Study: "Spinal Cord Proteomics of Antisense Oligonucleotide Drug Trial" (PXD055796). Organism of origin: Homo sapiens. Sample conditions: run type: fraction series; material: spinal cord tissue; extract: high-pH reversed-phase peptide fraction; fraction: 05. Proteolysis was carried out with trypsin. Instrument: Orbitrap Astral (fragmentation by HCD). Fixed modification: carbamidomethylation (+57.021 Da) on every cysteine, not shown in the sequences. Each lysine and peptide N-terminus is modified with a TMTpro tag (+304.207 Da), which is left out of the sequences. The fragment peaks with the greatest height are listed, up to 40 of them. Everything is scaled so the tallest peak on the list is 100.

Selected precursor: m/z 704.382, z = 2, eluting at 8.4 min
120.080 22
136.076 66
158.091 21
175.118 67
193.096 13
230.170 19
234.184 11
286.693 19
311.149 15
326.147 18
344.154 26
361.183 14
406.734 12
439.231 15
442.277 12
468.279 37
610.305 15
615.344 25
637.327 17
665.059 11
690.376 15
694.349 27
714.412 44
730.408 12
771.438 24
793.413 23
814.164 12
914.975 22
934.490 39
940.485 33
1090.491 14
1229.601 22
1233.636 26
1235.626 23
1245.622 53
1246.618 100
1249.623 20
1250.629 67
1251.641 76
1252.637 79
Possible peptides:
- YFVGYLGER: firm
Cleavages seen: 7 of 8 | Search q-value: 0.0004 | Source protein: Arachidonate 5-lipoxygenase-activating protein (ALOX5AP, P20292) | Taxon: Homo sapiens | Order not shown by the fragments: G7-E8
Assignments:
y1	175.118
y3	361.183
y5	637.327
y6	694.349
y7	793.413
y8	940.485
b1	468.279
b2	615.344
b3	714.412
b4	771.438
b5	934.490
b8	1233.636
y1-NH3	158.091
y3-NH3	344.154
immonium F	120.080
immonium Y	136.076